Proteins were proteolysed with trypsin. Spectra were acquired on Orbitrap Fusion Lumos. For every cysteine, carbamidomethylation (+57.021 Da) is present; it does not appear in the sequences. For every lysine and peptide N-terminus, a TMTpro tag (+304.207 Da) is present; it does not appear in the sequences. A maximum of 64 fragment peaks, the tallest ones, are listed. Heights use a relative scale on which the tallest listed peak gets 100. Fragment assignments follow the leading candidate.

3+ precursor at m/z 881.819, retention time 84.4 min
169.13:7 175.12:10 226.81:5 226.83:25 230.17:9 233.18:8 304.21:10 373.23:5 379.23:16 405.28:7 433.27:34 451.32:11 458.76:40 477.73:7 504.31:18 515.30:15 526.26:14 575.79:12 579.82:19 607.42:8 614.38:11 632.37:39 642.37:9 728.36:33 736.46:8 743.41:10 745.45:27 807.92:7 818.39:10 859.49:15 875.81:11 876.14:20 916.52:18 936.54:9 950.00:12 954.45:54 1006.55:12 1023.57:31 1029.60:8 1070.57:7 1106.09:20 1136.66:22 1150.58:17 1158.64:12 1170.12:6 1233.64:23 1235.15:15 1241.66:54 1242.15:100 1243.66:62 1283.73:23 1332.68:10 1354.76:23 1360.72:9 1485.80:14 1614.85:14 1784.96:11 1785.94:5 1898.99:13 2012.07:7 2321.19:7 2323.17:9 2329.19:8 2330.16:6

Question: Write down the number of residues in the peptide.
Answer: Length: 18 residues.

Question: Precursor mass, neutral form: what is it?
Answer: Computed: 2642.435 Da. Method: (m/z − 1.00728) × 3.

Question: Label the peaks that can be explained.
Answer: 175.12: y1, 304.21: y2^2, 405.28: a1, 433.27: b1, 504.31: b2, 607.42: y2, 632.37: b3, 642.37: y8^2, 736.46: y3, 743.41: y10^2, 745.45: b4, 807.92: y11^2, 859.49: b5, 875.81: prec-H2O^3, 876.14: prec-NH3^3, 916.52: b6, 936.54: y5, 950.00: y14^2, 1006.55: y15^2, 1023.57: y6, 1029.60: b7, 1070.57: y16^2, 1106.09: y17^2, 1136.66: y7, 1158.64: b8, 1283.73: y8, 1354.76: y9, 1360.72: b10, 1485.80: y10, 1614.85: y11, 1784.96: y13, 1898.99: y14, 2012.07: y15

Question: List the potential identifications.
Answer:
1) QAQINGLEMAFLSAEEKR: 99%